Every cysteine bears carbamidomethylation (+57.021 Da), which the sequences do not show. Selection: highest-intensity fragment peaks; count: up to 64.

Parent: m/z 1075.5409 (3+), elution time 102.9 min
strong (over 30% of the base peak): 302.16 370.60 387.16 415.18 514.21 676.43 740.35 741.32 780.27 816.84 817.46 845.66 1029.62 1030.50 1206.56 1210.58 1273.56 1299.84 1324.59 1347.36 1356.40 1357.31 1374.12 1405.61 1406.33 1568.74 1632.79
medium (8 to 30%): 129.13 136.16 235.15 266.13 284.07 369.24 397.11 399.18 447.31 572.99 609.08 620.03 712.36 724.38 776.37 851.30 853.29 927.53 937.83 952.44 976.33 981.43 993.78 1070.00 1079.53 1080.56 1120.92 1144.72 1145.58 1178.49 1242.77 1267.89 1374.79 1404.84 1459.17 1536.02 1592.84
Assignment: (+42.01)-TTGIVLDAGDGVTHNVPVYEGYALPHAIM(+15.99)R
Match confidence: 75%
Lower-ranked matches: none
Precursor neutral mass: 3223.601 Da
Fragment ions: immonium Y = 136.16, b3-H2O = 284.07, b3 = 302.16, y6^2+ = 370.60, a4 = 387.16, b4-H2O = 397.11, b4 = 415.18, b5 = 514.21, y10^2+ = 572.99, b7-H2O = 724.38, y6 = 740.35, y6 isotope = 741.32, y14^2+ = 816.84, b17^2+ = 845.66, y26^3+ = 937.83, b19^2+ = 976.33, y20^2+ = 1120.92, y10 = 1144.72, y21^2+ or b23-NH3^2+ = 1178.49, y22^2+ = 1206.56, y11 = 1273.56, y24^2+ = 1299.84, y25^2+ = 1356.40, y26^2+ = 1405.61, b16 = 1592.84, y14 = 1632.79

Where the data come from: Source species: Danio rerio. Conditions of this sample: material: extracellular vesicles. The proteins were cleaved with trypsin. Spectra were recorded on LTQ Orbitrap using HCD fragmentation. Fragment tolerance: 0.5 m/z.